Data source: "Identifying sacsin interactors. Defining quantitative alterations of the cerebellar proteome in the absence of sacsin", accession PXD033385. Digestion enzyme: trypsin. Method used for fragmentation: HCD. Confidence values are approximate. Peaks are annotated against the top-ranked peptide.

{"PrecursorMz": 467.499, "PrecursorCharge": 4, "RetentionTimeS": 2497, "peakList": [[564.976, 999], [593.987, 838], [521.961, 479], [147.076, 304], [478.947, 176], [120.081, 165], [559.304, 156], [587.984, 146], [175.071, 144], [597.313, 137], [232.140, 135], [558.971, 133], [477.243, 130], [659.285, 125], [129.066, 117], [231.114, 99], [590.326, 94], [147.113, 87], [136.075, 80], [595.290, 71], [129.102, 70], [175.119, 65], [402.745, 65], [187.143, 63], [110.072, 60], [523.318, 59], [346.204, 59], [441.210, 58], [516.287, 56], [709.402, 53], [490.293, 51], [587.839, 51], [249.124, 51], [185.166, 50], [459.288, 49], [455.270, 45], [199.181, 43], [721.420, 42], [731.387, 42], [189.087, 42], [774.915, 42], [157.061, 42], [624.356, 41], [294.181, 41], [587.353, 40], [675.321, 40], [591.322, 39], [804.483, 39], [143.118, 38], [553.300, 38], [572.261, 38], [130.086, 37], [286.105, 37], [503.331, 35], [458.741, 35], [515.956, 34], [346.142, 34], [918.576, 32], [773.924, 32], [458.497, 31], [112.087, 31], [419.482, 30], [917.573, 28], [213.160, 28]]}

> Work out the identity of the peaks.
y_1+ +R 175.119
y_2+ +G 232.140
y_5+ +LIE 587.353
y_5++ 294.181
y_8++ +VHR 490.293
y_11+++ +VRE 455.270
y_12+++ +A 478.947
y_13+++ +E 521.961
y_14+++ +E 564.976
y_15+++ +S 593.987
b_2+ +SS 175.071
y_10-NH3++ 624.356
y_12-NH3++ 709.402
y_13-NH3++ 773.924
b_2-H2O+ 157.061
b_3-H2O+ 286.105
a_2+ 147.076
Imm-H 110.072
Imm-R-NH3 112.087

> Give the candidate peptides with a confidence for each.
SSEEAVREVHRLIEGR
Confidence: near certain
Other candidates: none close

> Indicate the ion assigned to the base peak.
You are looking at y_14+++ at m/z 564.976, which corresponds to the last 14 residues (EEAVREVHRLIEGR), charge 3+.

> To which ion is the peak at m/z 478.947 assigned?
m/z 478.947 is y_12+++: the last 12 residues (AVREVHRLIEGR), charge 3+.

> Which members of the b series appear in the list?
b2.

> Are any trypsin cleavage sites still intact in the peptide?
Total missed: 2 (after R7 and R11).